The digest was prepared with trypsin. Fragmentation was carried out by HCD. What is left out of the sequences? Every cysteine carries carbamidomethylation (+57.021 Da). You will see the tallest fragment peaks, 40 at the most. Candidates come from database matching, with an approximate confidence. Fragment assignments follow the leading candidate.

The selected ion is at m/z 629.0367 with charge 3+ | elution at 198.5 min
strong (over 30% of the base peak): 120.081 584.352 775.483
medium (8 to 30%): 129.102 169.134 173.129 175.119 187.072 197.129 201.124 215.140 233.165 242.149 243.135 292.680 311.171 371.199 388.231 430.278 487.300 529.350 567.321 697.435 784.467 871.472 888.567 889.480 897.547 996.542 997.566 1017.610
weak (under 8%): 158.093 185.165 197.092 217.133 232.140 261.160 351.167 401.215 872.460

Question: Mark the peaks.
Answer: y1+ (175.12) | y3+ (388.23) | y4+ (487.30) | y5+ (584.35) | y5++ (292.68) | y6+ (697.44) | y7+ (784.47) | y8+ (897.55) | b2+ (187.07) | b8+ (889.48) | y1-NH3+ (158.09) | y5-NH3+ (567.32) | b8-H2O+ (871.47) | b8-NH3+ (872.46) | int(PV-CO) (169.13) | int(LS-CO) (173.13) | int(PV) (197.13) | int(LS) (201.12) | int(PVN) (311.17) | immonium F (120.08)

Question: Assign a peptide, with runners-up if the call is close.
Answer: EGLSFNKLVLSLPVNVR (99%)

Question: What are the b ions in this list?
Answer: b2 and b8.